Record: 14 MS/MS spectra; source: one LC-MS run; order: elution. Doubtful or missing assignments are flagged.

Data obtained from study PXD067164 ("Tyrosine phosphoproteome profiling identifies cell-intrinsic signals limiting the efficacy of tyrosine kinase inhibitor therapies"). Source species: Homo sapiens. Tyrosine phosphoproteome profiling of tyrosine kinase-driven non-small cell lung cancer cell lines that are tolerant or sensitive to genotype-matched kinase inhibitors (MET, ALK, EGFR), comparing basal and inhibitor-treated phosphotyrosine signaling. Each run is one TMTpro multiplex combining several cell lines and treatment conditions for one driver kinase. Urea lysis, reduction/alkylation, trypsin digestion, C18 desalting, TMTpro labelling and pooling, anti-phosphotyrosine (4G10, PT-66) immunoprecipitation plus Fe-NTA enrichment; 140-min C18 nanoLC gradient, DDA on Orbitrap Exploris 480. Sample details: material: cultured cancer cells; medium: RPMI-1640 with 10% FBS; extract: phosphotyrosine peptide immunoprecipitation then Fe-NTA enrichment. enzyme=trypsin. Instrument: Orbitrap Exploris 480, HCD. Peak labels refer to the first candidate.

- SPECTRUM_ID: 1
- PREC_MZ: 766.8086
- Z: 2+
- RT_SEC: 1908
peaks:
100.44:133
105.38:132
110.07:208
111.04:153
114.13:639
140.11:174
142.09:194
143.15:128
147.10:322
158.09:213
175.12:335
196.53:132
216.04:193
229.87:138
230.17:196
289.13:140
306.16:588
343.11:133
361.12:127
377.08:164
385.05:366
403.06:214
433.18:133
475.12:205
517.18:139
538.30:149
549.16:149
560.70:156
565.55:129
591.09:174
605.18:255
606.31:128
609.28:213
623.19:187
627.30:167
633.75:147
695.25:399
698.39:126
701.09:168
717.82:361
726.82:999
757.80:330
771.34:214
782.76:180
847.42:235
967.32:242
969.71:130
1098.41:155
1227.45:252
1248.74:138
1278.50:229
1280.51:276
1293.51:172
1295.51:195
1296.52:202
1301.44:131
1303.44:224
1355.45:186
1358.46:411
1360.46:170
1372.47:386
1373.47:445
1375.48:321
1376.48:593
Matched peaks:
y1: 175.12
y2: 306.16
y7: 967.32
b6: 1098.41
b7: 1227.45
y1-NH3: 158.09
y2-NH3: 289.13
a2: 538.30
precursor-H3PO4(2+): 717.82
precursor-H2O(2+): 757.80
imm(Y(ph)): 216.04
Candidate: [TMTpro]-TC[Carbamidomethyl]SDY[Phospho]SEMR
How sure: 0.95
Modifications: a TMTpro tag on the N-terminus, carbamidomethylation on C2 and phosphorylation on Y5

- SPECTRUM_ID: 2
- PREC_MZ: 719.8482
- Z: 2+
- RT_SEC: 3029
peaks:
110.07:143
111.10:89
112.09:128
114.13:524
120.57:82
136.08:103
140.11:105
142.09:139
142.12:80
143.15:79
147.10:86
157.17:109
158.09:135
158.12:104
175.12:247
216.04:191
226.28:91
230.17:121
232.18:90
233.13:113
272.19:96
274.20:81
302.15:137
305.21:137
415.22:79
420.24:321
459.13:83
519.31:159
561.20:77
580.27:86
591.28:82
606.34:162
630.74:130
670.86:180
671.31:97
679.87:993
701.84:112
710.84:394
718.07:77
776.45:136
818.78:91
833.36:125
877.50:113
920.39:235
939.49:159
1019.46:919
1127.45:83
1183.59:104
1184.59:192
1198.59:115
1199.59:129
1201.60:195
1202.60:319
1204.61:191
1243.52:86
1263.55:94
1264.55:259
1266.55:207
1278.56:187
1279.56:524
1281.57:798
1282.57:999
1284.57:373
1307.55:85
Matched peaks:
y1: 175.12
y7: 833.36
y8: 920.39
y9: 1019.46
b1: 420.24
b2: 519.31
b3: 606.34
b5: 776.45
b6: 877.50
y1-NH3: 158.09
y3-NH3: 302.15
precursor-H3PO4(2+): 670.86
precursor-H2O(2+): 710.84
int. GTY[Phospho]G: 459.13
imm(R-NH3): 112.09
imm(Y): 136.08
imm(Y(ph)): 216.04
intact tag: 305.21
Candidate: [TMTpro]-DVSLGTY[Phospho]GSR
How sure: 0.99
Modifications: a TMTpro tag on the N-terminus and phosphorylation on Y7

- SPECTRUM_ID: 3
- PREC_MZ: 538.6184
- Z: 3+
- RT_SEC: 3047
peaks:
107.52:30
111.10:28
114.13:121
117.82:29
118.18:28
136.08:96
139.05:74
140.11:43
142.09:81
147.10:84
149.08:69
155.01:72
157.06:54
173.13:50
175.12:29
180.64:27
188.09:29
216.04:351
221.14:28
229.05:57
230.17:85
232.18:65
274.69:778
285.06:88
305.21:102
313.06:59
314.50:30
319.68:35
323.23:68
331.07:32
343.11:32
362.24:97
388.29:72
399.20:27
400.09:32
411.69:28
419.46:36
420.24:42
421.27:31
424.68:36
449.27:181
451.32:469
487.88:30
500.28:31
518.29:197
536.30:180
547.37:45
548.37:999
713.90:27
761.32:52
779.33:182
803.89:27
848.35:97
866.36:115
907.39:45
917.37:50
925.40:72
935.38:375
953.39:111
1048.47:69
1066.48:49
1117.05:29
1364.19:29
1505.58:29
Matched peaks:
y1: 451.32
y2: 548.37
y2(2+): 274.69
b1: 362.24
b2: 449.27
b3: 536.30
b4: 779.33
b5: 866.36
b6: 953.39
b7: 1066.48
b3-H2O: 518.29
b4-H2O: 761.32
b5-H2O: 848.35
b6-H2O: 935.38
b7-H2O: 1048.47
a2: 421.27
a6: 925.40
int. SY[Phospho]-H2O: 313.06
int. SY[Phospho]: 331.07
imm(Y): 136.08
imm(Y(ph)): 216.04
intact tag: 305.21
Candidate: [TMTpro]-GSSY[Phospho]SSIPK[TMTpro]
How sure: 0.99
Modifications: a TMTpro tag on the N-terminus, phosphorylation on Y4 and a TMTpro tag on K9

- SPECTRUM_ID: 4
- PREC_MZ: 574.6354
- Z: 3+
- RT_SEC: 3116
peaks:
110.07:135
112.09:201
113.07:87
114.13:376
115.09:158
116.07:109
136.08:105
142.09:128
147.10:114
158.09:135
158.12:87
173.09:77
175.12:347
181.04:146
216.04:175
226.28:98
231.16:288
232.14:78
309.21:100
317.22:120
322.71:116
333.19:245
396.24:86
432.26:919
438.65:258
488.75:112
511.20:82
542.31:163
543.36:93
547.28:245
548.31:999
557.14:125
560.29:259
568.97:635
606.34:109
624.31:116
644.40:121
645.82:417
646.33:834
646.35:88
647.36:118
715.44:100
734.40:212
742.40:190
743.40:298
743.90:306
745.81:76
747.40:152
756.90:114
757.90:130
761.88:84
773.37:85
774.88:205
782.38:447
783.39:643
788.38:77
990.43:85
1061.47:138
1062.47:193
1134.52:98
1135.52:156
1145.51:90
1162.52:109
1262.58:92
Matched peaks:
y1: 175.12
y2: 232.14
y3: 333.19
y4: 432.26
y5: 547.28
y6: 646.35
y7: 747.40
y8: 990.43
y9: 1061.47
y10: 1162.52
b1(2+): 231.16
b8(2+): 645.82
y1-NH3: 158.09
b2-NH3: 543.36
b3-NH3: 644.40
b3-NH3(2+): 322.71
b4-NH3: 715.44
imm(R-NH3): 112.09
imm(Y): 136.08
imm(Y(ph)): 216.04
Candidate: [TMTpro]-RVTAY[Phospho]TVDVTGR
How sure: 0.99
Modifications: a TMTpro tag on the N-terminus and phosphorylation on Y5

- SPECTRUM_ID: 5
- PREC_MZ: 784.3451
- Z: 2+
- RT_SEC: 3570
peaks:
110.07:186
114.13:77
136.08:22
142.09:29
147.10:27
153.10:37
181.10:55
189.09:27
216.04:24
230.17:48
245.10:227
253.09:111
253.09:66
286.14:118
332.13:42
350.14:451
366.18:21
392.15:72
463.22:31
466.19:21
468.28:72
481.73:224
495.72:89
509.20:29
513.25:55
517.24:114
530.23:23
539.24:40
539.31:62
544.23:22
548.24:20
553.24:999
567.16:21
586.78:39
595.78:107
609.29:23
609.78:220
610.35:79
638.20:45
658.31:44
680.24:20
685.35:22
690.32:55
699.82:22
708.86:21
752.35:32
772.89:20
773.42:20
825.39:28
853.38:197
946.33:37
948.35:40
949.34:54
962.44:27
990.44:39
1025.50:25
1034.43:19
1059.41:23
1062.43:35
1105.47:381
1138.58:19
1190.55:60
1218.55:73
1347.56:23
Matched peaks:
y2: 253.09
y3: 350.14
y4: 463.22
b1: 468.28
b2: 539.31
b3: 610.35
b4: 853.38
b5: 990.44
b5(2+): 495.72
b6: 1105.47
b6(2+): 553.24
b7: 1218.55
b7(2+): 609.78
b8(2+): 658.31
y2-CH4SO: 189.09
y3-CH4SO: 286.14
y3-H2O: 332.13
b6-H2O(2+): 544.23
a4: 825.39
a5: 962.44
a7: 1190.55
precursor-CH4SO(2+): 752.35
int. PM[Oxidation]: 245.10
int. HD: 253.09
int. HDL: 366.18
int. AY[Phospho]HD: 567.16
imm(H): 110.07
imm(Y): 136.08
imm(Y(ph)): 216.04
Candidate: [TMTpro]-YAAY[Phospho]HDLPM[Oxidation]S
How sure: 0.99
Modifications: a TMTpro tag on the N-terminus, phosphorylation on Y4 and oxidation on M9

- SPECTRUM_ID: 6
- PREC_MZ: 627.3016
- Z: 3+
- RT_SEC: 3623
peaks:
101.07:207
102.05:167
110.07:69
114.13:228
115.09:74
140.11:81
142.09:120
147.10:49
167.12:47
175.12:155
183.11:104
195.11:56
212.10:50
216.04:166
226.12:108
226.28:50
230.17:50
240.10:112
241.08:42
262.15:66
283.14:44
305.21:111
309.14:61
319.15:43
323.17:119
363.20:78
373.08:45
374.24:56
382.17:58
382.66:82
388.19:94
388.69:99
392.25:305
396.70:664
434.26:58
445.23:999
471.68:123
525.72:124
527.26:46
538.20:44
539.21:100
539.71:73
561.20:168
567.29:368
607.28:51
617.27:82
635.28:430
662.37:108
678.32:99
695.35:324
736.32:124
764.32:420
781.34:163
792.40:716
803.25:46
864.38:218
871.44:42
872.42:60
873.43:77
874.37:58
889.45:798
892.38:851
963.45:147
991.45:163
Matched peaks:
y1: 175.12
y2: 262.15
y3: 363.20
y5: 567.29
y6: 695.35
y7: 792.40
y7(2+): 396.70
y8: 889.45
y8(2+): 445.23
b1: 392.25
b2: 635.28
b3: 764.32
b4: 892.38
b5: 991.45
y6-NH3: 678.32
y7-NH3(2+): 388.19
y8-H2O: 871.44
y8-NH3: 872.42
b2-H2O: 617.27
b4-H2O: 874.37
a2: 607.28
a3: 736.32
a4: 864.38
a5: 963.45
int. PP-CO: 167.12
int. PP: 195.11
int. PQ: 226.12
int. PQG: 283.14
int. PPQ: 323.17
int. Y[Phospho]E: 373.08
int. PPQGF: 527.26
imm(Q): 101.07
imm(E): 102.05
imm(Y(ph)): 216.04
intact tag: 305.21
Candidate: [TMTpro]-SY[Phospho]EQVPPQGFTSR
How sure: 0.99
Modifications: a TMTpro tag on the N-terminus and phosphorylation on Y2

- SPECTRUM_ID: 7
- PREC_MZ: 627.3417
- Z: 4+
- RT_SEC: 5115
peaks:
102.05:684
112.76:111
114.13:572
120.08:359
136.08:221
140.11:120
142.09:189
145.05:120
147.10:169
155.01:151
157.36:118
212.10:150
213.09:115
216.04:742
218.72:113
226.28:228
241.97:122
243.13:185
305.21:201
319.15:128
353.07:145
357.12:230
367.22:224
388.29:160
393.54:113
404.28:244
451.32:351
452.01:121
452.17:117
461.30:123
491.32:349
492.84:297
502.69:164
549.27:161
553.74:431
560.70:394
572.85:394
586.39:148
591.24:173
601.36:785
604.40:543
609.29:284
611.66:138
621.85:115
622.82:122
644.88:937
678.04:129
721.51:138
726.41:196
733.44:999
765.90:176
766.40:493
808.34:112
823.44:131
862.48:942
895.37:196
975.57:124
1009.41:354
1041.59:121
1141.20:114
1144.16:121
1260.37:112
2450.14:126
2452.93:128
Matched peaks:
y1: 451.32
y3(2+): 492.84
y4(2+): 572.85
y5(2+): 601.36
y6(2+): 644.88
y7(2+): 766.40
b1: 404.28
b2: 491.32
b3: 604.40
b4: 733.44
b5: 862.48
b6: 975.57
b3-H2O: 586.39
int. LE: 243.13
int. IY[Phospho]: 357.12
imm(E): 102.05
imm(Y): 136.08
imm(Y(ph)): 216.04
intact tag: 305.21
Candidate: [TMTpro]-VSLEEIY[Phospho]SGC[Carbamidomethyl]TK[TMTpro]K[TMTpro]
How sure: 0.99
Modifications: a TMTpro tag on the N-terminus, phosphorylation on Y7, carbamidomethylation on C10, a TMTpro tag on K12 and a TMTpro tag on K13

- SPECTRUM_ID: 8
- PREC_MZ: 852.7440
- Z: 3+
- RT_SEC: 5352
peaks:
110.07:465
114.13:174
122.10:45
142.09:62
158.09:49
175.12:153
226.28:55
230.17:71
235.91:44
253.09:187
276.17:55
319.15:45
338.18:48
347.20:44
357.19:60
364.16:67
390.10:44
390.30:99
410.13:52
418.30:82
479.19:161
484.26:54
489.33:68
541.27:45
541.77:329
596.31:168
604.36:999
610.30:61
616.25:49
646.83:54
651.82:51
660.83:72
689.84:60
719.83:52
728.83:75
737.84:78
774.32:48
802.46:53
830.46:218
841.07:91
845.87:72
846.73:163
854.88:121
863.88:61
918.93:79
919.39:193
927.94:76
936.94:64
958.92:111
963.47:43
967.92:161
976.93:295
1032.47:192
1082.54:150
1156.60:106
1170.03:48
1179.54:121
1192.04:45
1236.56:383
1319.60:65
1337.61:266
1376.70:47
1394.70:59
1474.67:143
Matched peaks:
y1: 175.12
y2: 276.17
y3: 347.20
y7: 919.39
y8: 1032.47
y9: 1179.54
y10: 1236.56
y11: 1337.61
y12: 1474.67
y12(2+): 737.84
y14(2+): 863.88
y16(2+): 976.93
b1: 418.30
b2: 489.33
b3: 604.36
b5: 830.46
b6(2+): 484.26
b7: 1082.54
b7(2+): 541.77
b8(2+): 610.30
b9(2+): 660.83
y1-NH3: 158.09
y11-H2O: 1319.60
y12-H2O(2+): 728.83
y14-H2O(2+): 854.88
y16-H2O(2+): 967.92
b9-H2O(2+): 651.82
a1: 390.30
a5: 802.46
precursor-H2O(3+): 846.73
int. HD: 253.09
int. PEH: 364.16
int. DPEH: 479.19
int. PEHDH: 616.25
imm(H): 110.07
Candidate: [TMTpro]-IADPEHDHTGFLTEY[Phospho]VATR
How sure: 0.99
Modifications: a TMTpro tag on the N-terminus and phosphorylation on Y15

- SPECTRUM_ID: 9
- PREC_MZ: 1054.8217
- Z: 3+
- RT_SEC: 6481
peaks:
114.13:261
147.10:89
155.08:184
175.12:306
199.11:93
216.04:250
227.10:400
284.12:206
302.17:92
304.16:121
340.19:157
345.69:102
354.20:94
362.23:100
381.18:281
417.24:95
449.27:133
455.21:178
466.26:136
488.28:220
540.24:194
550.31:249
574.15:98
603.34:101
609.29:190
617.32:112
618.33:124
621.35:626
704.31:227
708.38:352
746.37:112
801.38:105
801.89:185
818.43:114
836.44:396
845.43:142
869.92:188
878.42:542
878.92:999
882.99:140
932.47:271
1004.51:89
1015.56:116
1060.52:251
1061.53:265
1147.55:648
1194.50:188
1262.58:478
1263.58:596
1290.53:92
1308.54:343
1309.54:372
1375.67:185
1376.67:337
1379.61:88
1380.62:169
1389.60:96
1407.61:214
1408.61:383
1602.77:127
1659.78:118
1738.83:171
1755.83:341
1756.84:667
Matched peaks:
y1: 175.12
y2: 304.16
y3: 417.24
y4: 488.28
y5: 617.32
y6: 746.37
y7: 845.43
y8: 932.47
y10: 1060.52
y11: 1147.55
y12: 1262.58
y13: 1375.67
y15(2+): 801.38
y17: 1755.83
y17(2+): 878.42
b1: 362.23
b2: 449.27
b3: 550.31
b4: 621.35
b5: 708.38
b6: 836.44
b8: 1194.50
b9: 1308.54
b10: 1407.61
b4-H2O: 603.34
b6-H2O: 818.43
b9-H2O: 1290.53
b10-H2O: 1389.60
a10: 1379.61
int. PG: 155.08
int. PE-CO: 199.11
int. PE: 227.10
int. GPE: 284.12
int. PEL: 340.19
int. PGPE: 381.18
int. PELD: 455.21
int. SQY[Phospho]D: 574.15
int. PGPELD: 609.29
imm(Y(ph)): 216.04
y15(2+) M+1: 801.89
y17(2+) M+1: 878.92
y10 M+1: 1061.53
y12 M+1: 1263.58
b9 M+1: 1309.54
y17 M+1: 1756.84
Candidate: [TMTpro]-GSTASQY[Phospho]DNVPGPELDSGASVEEALER
How sure: 0.99
Modifications: a TMTpro tag on the N-terminus and phosphorylation on Y7

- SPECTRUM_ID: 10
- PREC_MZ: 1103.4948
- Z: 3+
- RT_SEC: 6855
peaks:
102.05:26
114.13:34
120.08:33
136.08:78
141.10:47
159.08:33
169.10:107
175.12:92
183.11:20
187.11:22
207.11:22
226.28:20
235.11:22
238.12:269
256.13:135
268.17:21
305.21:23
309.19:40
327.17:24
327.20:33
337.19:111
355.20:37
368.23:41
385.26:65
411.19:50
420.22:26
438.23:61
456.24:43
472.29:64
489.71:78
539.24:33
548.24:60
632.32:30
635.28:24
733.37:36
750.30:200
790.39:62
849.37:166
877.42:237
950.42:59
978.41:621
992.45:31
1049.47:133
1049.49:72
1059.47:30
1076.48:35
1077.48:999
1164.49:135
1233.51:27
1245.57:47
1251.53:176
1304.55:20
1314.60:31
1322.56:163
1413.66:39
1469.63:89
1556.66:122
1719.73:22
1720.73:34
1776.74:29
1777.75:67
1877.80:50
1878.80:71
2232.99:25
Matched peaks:
y1: 175.12
y3: 385.26
y4: 472.29
y5: 632.32
y6: 733.37
y7: 790.39
y8: 877.42
y9: 992.45
y10: 1049.47
y11: 1164.49
y12: 1251.53
y13: 1322.56
y14: 1469.63
y15: 1556.66
y16: 1719.73
y17: 1776.74
y18: 1877.80
b1: 548.24
b2: 635.28
b3: 750.30
b4: 849.37
b5: 978.41
b6: 1077.48
b8: 1245.57
y3-NH3: 368.23
y12-H2O: 1233.51
y13-H2O: 1304.55
b6-H2O: 1059.47
b9-H2O: 1314.60
b10-H2O: 1413.66
a5: 950.42
a6: 1049.49
int. PA-CO: 141.10
int. AS: 159.08
int. PA: 169.10
int. SV: 187.11
int. SF-CO: 207.11
int. SF: 235.11
int. PAS-H2O: 238.12
int. PAS: 256.13
int. VPA: 268.17
int. VPAS: 355.20
int. PASVT: 456.24
imm(E): 102.05
imm(F): 120.08
imm(Y): 136.08
intact tag: 305.21
y16 M+1: 1720.73
y18 M+1: 1878.80
Candidate: [TMTpro]-Y[Phospho]SDVEVPASVTGYSFASDGDSGTC[Carbamidomethyl]SPLR
How sure: 0.99
Modifications: a TMTpro tag on the N-terminus, phosphorylation on Y1 and carbamidomethylation on C24

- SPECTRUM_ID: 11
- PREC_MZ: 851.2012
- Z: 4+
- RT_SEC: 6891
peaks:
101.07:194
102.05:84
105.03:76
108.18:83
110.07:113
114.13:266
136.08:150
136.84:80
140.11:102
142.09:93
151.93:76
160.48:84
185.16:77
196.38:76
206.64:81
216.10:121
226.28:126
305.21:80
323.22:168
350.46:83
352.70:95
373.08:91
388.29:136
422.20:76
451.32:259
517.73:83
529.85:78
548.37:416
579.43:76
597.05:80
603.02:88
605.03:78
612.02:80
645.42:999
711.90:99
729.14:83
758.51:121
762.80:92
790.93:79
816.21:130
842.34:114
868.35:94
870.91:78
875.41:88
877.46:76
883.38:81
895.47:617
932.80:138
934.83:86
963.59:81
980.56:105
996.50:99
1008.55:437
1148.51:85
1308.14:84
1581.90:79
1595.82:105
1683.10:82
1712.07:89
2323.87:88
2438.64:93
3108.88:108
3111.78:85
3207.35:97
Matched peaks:
y1: 451.32
y2: 548.37
y3: 645.42
y3(2+): 323.22
y4: 758.51
b6: 895.47
b7: 1008.55
b6-H2O: 877.46
a7: 980.56
imm(Q): 101.07
imm(E): 102.05
imm(Y): 136.08
intact tag: 305.21
Candidate: [TMTpro]-ATSTTELPPEY[Phospho]LTSPLSQQSQLPPK[TMTpro]
How sure: 0.75
Alternative assignments: [TMTpro]-ATSTTELPPEYLTS[Phospho]PLSQQSQLPPK[TMTpro] (0.10)

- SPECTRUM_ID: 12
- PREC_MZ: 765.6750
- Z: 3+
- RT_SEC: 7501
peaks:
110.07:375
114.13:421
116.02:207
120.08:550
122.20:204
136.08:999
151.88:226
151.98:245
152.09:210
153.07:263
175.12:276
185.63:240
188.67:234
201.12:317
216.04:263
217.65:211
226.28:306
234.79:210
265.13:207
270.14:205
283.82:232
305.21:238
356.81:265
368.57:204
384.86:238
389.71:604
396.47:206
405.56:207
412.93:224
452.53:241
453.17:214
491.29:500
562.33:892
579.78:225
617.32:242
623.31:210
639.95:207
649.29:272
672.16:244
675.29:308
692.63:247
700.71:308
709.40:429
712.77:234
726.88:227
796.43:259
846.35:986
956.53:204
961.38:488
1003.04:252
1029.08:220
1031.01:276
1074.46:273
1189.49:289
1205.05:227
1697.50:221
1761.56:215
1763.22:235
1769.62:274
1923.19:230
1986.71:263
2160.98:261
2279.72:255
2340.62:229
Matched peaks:
y1: 175.12
y5: 675.29
y7: 846.35
y8: 961.38
y9: 1074.46
y10: 1189.49
b1: 491.29
b2: 562.33
b3: 709.40
b4: 796.43
imm(F): 120.08
imm(Y): 136.08
imm(Y(ph)): 216.04
intact tag: 305.21
Candidate: [TMTpro]-WAFSM[Oxidation]YDLDGNGY[Phospho]ISR
How sure: 0.99
Modifications: a TMTpro tag on the N-terminus, oxidation on M5 and phosphorylation on Y13

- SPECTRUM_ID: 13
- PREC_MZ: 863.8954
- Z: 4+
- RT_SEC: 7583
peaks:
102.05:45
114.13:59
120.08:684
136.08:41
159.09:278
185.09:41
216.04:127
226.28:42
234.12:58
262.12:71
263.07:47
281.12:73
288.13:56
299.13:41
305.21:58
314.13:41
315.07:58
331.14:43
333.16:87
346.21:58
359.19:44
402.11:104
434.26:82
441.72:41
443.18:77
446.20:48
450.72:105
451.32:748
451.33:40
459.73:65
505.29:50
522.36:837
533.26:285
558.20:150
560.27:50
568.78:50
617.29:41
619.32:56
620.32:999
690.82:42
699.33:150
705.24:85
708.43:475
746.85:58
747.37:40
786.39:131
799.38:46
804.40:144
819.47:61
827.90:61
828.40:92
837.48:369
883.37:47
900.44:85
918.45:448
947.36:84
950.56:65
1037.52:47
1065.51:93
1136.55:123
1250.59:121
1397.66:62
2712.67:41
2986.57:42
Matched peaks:
y1: 451.32
y2: 522.36
y3: 708.43
y4: 837.48
y5: 950.56
y11(2+): 827.90
b1: 434.26
b2: 505.29
b3: 620.32
b5: 804.40
b6: 918.45
b7: 1065.51
b8: 1136.55
b9: 1250.59
b10: 1397.66
y3-NH3(2+): 346.21
y4-H2O: 819.47
b5-H2O: 786.39
b6-H2O: 900.44
a7: 1037.52
int. PS: 185.09
int. NF-CO: 234.12
int. NF: 262.12
int. DM[Oxidation]: 263.07
int. PSN-H2O: 281.12
int. PSN: 299.13
int. PSE: 314.13
int. AY[Phospho]: 315.07
int. NFA: 333.16
int. SAY[Phospho]: 402.11
int. PSEE: 443.18
int. PSNF: 446.20
int. PSEED: 558.20
int. PSEEDM[Oxidation]: 705.24
imm(E): 102.05
imm(F): 120.08
imm(Y): 136.08
imm(W): 159.09
imm(Y(ph)): 216.04
intact tag: 305.21
y11(2+) M+1: 828.40
Candidate: [TMTpro]-EADPSNFANFSAY[Phospho]PSEEDM[Oxidation]IEWAK[TMTpro]
How sure: 0.70
Alternative assignments: [TMTpro]-EADPSNFANFS[Phospho]AYPSEEDM[Oxidation]IEWAK[TMTpro] (0.25)

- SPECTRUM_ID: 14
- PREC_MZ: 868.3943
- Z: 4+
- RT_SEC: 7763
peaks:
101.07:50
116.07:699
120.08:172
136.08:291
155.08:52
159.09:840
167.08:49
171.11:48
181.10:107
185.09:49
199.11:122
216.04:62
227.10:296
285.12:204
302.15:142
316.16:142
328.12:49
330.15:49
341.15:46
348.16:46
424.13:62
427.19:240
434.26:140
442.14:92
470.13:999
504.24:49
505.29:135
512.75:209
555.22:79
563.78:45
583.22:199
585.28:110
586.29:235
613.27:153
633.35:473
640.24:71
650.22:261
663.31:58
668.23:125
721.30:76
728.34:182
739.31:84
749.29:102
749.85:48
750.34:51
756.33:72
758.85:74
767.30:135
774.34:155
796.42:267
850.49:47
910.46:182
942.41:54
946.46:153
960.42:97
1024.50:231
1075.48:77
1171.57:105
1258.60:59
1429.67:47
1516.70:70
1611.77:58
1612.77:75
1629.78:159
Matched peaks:
y1: 116.07
y2: 302.15
y7: 728.34
y10: 1075.48
b1: 434.26
b2: 505.29
b3: 633.35
b4: 796.42
b5: 910.46
b6: 1024.50
b7: 1171.57
b8: 1258.60
b10: 1429.67
b11: 1516.70
b12: 1629.78
y6-H2O: 613.27
y9-H2O: 960.42
b12-H2O: 1611.77
b12-NH3: 1612.77
int. PG: 155.08
int. PS-H2O: 167.08
int. PT-CO: 171.11
int. PT-H2O: 181.10
int. PS: 185.09
int. PT: 199.11
int. PE: 227.10
int. PSY-H2O: 330.15
int. PSY: 348.16
int. Y[Phospho]PT-H2O: 424.13
int. PGSGQ: 427.19
int. Y[Phospho]PT: 442.14
int. PEY[Phospho]: 470.13
int. LPEY[Phospho]: 583.22
int. PEY[Phospho]PT: 668.23
int. PEY[Phospho]PTV: 767.30
imm(Q): 101.07
imm(F): 120.08
imm(Y): 136.08
imm(W): 159.09
imm(Y(ph)): 216.04
Candidate: [TMTpro]-EAQYNNFSGNSLPEY[Phospho]PTVPSYPGSGQWP
How sure: 0.80
Alternative assignments: [TMTpro]-EAQYNNFSGNSLPEYPT[Phospho]VPSYPGSGQWP (0.15)